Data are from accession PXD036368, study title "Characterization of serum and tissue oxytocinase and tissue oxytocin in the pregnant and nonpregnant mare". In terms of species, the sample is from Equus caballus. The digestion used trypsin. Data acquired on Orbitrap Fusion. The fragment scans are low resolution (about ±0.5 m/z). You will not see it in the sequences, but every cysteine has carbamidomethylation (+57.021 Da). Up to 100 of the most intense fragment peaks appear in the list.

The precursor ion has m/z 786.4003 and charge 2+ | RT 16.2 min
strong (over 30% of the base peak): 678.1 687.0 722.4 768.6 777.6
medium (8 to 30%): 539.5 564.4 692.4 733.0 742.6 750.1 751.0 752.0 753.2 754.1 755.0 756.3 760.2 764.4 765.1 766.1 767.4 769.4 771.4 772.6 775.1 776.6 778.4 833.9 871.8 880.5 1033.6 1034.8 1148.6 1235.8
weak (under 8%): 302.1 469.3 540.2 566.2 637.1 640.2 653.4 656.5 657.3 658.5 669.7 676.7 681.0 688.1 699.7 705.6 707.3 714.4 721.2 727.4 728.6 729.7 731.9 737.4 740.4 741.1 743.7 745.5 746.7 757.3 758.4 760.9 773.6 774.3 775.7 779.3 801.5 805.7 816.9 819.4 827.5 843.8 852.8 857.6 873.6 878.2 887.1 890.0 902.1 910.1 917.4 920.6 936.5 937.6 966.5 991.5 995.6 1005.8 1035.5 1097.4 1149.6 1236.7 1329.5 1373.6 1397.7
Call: AQHSDNNIKELFR
Estimated probability: 99%
Also possible: none in contention
Theoretical neutral mass: 1570.7852 Da; Backbone bonds with an ion: 10 of 12; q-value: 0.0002; Stretches of unproven order: E10-F12
Matched peaks: 564.4 y4 | 653.4 b6 | 678.1 y11-H2O++ | 687.0 y11++ | 692.4 y5 | 751.0 y12++ | 767.4 b7 | 777.6 precursor-H2O++ | 880.5 b8 | 991.5 b9-NH3 | 1033.6 y8 | 1034.8 y8 iso1 | 1148.6 y9 | 1149.6 y9 iso1 | 1235.8 y10 | 1236.7 y10 iso1 | 1397.7 b12